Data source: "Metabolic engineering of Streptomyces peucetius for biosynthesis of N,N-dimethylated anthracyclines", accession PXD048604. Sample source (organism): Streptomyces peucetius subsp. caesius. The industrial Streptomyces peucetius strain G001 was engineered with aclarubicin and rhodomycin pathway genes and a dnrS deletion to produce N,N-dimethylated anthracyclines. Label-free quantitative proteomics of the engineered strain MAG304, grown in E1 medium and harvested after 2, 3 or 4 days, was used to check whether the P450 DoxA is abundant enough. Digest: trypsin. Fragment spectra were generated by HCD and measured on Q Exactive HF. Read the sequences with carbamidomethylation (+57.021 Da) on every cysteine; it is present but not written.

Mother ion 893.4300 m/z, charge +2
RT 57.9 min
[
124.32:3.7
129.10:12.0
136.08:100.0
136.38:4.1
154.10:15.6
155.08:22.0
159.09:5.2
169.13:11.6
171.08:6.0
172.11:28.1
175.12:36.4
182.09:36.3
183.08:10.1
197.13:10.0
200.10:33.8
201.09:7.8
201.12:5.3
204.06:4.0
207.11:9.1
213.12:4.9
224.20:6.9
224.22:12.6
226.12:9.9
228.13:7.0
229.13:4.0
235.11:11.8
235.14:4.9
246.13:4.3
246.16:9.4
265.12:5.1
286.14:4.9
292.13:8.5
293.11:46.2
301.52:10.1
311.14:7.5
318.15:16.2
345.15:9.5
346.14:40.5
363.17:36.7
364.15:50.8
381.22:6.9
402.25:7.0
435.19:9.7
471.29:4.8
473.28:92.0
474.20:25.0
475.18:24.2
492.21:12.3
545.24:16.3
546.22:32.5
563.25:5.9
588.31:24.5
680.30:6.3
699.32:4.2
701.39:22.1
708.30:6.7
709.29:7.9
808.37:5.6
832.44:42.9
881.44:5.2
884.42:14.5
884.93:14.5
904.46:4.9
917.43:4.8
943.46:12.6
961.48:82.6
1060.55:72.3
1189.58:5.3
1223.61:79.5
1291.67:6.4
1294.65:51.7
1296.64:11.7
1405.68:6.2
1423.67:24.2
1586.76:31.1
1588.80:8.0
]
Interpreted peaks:
m/z 175.12: y1
m/z 246.16: y2
m/z 402.25: y4
m/z 473.28: y5
m/z 588.31: y6
m/z 701.39: y7
m/z 832.44: y8
m/z 961.48: y9
m/z 1060.55: y10
m/z 1223.61: y11
m/z 1294.65: y12
m/z 1586.76: y14
m/z 200.10: b2
m/z 363.17: b3
m/z 492.21: b4
m/z 229.13: y2-NH3
m/z 943.46: y9-H2O
m/z 1405.68: y13-H2O
m/z 182.09: b2-H2O
m/z 183.08: b2-NH3
m/z 345.15: b3-H2O
m/z 346.14: b3-NH3
m/z 474.20: b4-H2O
m/z 475.18: b4-NH3
m/z 545.24: b5-H2O
m/z 546.22: b5-NH3
m/z 708.30: b6-H2O
m/z 172.11: a2
m/z 884.42: parent-H2O++
m/z 201.09: internal EA
m/z 207.11: internal AY-CO
m/z 228.13: internal AGV
m/z 235.11: internal AY
m/z 265.12: internal YE-CO
m/z 293.11: internal YE
m/z 364.15: internal AYE
m/z 435.19: internal AYEA
m/z 136.08: immonium Y
Best hit: QAYEAYVEMLDAGVAR
Posterior probability: 99%
Molecular formula: C78H120N20O26S
Mass error: +2.9 ppm
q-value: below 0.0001
Source protein: Flavin-dependent thymidylate synthase (thyX, A0ABY6IF17)
Taxon: Streptomyces peucetius
Residues whose order the peaks leave open: Q1-A2, G13-V14